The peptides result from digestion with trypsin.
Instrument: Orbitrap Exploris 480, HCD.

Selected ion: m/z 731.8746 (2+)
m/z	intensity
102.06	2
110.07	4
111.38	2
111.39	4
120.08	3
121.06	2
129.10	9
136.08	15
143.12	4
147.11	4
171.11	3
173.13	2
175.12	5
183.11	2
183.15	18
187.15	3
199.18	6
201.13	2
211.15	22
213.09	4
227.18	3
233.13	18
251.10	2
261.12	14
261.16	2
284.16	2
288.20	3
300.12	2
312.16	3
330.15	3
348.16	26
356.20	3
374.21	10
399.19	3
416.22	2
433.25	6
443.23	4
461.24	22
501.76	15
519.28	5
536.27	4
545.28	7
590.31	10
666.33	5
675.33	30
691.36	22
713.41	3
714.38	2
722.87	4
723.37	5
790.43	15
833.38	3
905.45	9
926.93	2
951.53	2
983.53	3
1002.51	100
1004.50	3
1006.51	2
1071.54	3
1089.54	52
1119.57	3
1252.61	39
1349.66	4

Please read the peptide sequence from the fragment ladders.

Precursor: m/z 731.8746; charge: 2+; neutral mass: 1461.735 Da.

The y series is read from the C-terminus and starts from water plus a proton (19.018):
y1 175.12: +156.10 = R
y? 519.28: +344.16 = unidentified residues
y? 590.31: +71.03 = A
y? 691.36: +101.05 = T
y? 790.43: +99.07 = V
y? 905.45: +115.02 = D
y? 1002.51: +97.06 = P
y? 1089.54: +87.03 = S
y? 1252.61: +163.07 = Y
y? 1349.66: +97.05 = P
MH+ minus the last y ion: 113.08 = L/I

b ladder (N-terminus first), start = proton (1.007):
b2 211.15: +210.14 = maybe L/I + P; order not shown
b3 374.21: +163.06 = Y
b4 461.24: +87.03 = S

Result: LPYSPDVTA(344.16 Da)R, incomplete where a mass is shown. I and L are not distinguished.

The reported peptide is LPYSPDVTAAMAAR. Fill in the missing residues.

The gap of 344.16 is AMAA, calculated 344.152.
Whole peptide: calculated 1461.729 Da, measured 1461.735.

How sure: 99%
Peak assignments: 175.12 (y1), 519.28 (y5), 590.31 (y6), 691.36 (y7), 790.43 (y8), 905.45 (y9), 1002.51 (y10), 501.76 (y10²⁺), 1089.54 (y11), 545.28 (y11²⁺), 1252.61 (y12), 1349.66 (y13), 675.33 (y13²⁺), 211.15 (b2), 374.21 (b3), 461.24 (b4), 1071.54 (y11-H2O), 536.27 (y11-H2O²⁺), 666.33 (y13-H2O²⁺), 356.20 (b3-H2O), 443.23 (b4-H2O), 183.15 (a2), 433.25 (a4), 722.87 (prec-H2O²⁺), 173.13 (internal VT-CO), 183.11 (internal VT-H2O), 201.13 (internal VT), 213.09 (internal PD), 233.13 (internal PY-CO), 251.10 (internal YS), 261.12 (internal PY), 300.12 (internal SPD), 312.16 (internal PDV), 330.15 (internal PYS-H2O), 348.16 (internal PYS), 399.19 (internal SPDV), 136.08 (Imm-Y), 723.37 (prec-H2O²⁺+i)